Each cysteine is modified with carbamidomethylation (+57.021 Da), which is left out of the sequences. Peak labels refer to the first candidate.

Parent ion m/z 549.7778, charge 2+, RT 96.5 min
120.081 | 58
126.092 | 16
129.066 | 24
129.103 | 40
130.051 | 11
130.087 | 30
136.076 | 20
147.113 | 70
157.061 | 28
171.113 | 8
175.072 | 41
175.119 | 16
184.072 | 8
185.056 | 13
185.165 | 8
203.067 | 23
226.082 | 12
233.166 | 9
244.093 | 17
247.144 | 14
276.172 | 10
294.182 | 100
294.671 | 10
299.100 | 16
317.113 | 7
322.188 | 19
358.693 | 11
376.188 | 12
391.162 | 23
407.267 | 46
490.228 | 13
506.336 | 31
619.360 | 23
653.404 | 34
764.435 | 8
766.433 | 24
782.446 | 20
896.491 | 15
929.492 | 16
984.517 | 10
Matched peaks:
| m/z | ion |
|---|---|
| 120.08 | imm F |
| 129.10 | y1-H2O |
| 130.09 | y1-NH3 |
| 147.11 | y1 |
| 175.07 | a2 |
| 185.06 | b2-H2O |
| 203.07 | b2 |
| 226.08 | internal NE-H2O |
| 244.09 | internal NE |
| 247.14 | internal FV |
| 276.17 | y2-H2O |
| 294.18 | y2 |
| 299.10 | b3-H2O |
| 317.11 | b3 |
| 376.19 | internal EFV |
| 391.16 | internal NEF |
| 407.27 | y3 |
| 490.23 | internal NEFV |
| 506.34 | y4 |
| 653.40 | y5 |
| 764.44 | y6-H2O |
| 782.45 | y6 |
| 896.49 | y7 |
Sequences that fit:
1. N(+0.98)SNEFVIFK (0.95)
Molecular formula: C51H75N11O16; Calculated monoisotopic mass: 1097.5393 Da; Precursor error: +1.6 ppm; Intensity explained: 71%; Cleavages seen: 7 of 8; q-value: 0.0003; Measured neutral mass: 1097.541 Da

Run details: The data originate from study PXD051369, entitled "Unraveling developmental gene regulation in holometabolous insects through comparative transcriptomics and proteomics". Material from Bombyx mori was analysed. Proteolytic enzyme: trypsin. Tandem mass spectra were obtained on Orbitrap Exploris 480 by means of HCD fragmentation.